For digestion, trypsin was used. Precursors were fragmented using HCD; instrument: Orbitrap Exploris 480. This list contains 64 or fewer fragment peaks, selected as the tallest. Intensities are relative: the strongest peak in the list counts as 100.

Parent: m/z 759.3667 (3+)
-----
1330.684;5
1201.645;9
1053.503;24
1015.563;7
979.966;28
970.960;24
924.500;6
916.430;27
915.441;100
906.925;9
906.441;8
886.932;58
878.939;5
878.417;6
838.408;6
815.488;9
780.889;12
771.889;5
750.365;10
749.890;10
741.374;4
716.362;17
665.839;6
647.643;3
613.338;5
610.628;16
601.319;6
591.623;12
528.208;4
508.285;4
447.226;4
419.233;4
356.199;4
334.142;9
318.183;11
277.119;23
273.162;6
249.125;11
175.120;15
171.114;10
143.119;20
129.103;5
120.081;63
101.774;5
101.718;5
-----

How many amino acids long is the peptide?
It contains 21 residues.

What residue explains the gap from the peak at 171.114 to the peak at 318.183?
The separation is 147.069, consistent with phenylalanine (F) at residue mass 147.068.

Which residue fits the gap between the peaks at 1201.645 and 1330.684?
That is a gap of 129.039, so it matches glutamate (E) (residue mass 129.043).

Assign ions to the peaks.
Imm-F 120.081, a2 143.119, b2 171.114, y1 175.120, internal-FE-CO 249.125, internal-FE 277.119, b3 318.183, internal-FEG 334.142, a4 419.233, b4 447.226, y9 2+ 508.285, y11 2+ 601.319, y12 2+ 665.839, y13 2+ 716.362, y14-H2O 2+ 771.889, y14 2+ 780.889, y7 815.488, y15 2+ 838.408, y16-NH3 2+ 878.417, y16 2+ 886.932, y17-H2O 2+ 906.441, y17-NH3 2+ 906.925, y17 2+ 915.441, y18-H2O 2+ 970.960, y18 2+ 979.966, y9 1015.563, y19 2+ 1053.503, y11 1201.645, y12 1330.684

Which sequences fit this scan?
GLFEGPDETEGEAEGNKNVKR 0.99

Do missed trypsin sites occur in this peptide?
Total missed: 2 (after K17 and K20).

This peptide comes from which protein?
Carbamoyltransferase (DEACI_1593, A0A8S0W3G1), residues 477 to 497.

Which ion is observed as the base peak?
m/z 915.441 is identified as y17 2+, representing the last 17 residues (GPDETEGEAEGNKNVKR), charge 2+.

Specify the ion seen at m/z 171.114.
The ion at m/z 171.114 is b2, corresponding to the first 2 residues (GL), charge 1+.